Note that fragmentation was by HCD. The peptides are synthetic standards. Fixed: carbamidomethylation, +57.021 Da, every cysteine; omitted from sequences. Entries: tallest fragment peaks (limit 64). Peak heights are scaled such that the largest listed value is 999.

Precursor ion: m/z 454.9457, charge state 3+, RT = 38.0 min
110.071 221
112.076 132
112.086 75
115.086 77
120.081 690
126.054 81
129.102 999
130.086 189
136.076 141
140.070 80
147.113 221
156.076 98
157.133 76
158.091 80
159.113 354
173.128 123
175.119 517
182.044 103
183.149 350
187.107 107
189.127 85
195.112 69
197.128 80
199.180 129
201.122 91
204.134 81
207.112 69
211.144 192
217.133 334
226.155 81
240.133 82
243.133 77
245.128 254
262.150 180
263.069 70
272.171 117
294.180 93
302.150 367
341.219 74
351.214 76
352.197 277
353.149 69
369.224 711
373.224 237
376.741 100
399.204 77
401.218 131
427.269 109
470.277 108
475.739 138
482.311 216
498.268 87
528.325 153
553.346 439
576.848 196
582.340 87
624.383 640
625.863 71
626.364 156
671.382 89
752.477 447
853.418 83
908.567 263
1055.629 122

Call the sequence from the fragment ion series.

The precursor is at m/z 454.9457, its charge is 3+, and its neutral mass is 1361.815 Da.

Reading the y ions from the C-terminus, with water plus a proton (19.018) as the start:
y1 175.119: +156.101 = R
y2 272.171: +97.052 = P
y3 369.224: +97.053 = P
y4 482.311: +113.087 = L/I
y5 553.346: +71.035 = A
y6 624.383: +71.037 = A
y7 752.477: +128.094 = K
y? 908.567: +156.090 = maybe R, or G + V; order not shown
y? 1055.629: +147.062 = F
MH+ - last y ion: 307.19 = residues not identified by this step

What the steps support is [gap 307.19]F[gap 156.090]KAALPPR; they leave the rest open. Leu and Ile weigh the same, so both are written L.

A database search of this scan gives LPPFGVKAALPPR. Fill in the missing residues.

LPP weighs 307.190, for the gap of 307.19.
GV weighs 156.090, for the gap of 156.090.
Total: 1361.818 Da calculated, 1361.815 Da from the precursor.

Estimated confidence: 99%
What each peak is: 112.086: immonium R-NH3, 120.081: immonium F, 158.091: y1-NH3, 175.119: y1, 183.149: a2, 195.112: internal PP, 211.144: b2, 217.133: internal PF-CO, 245.128: internal PF, 272.171: y2, 302.150: internal PFG, 351.214: y3-H2O, 352.197: y3-NH3, 369.224: y3, 376.741: y7^2, 399.204: internal PPFG, 401.218: internal PFGV, 482.311: y4, 498.268: internal PPFGV, 528.325: y10^2, 553.346: y5, 576.848: y11^2, 624.383: y6, 626.364: internal PPFGVK, 752.477: y7, 908.567: y9, 1055.629: y10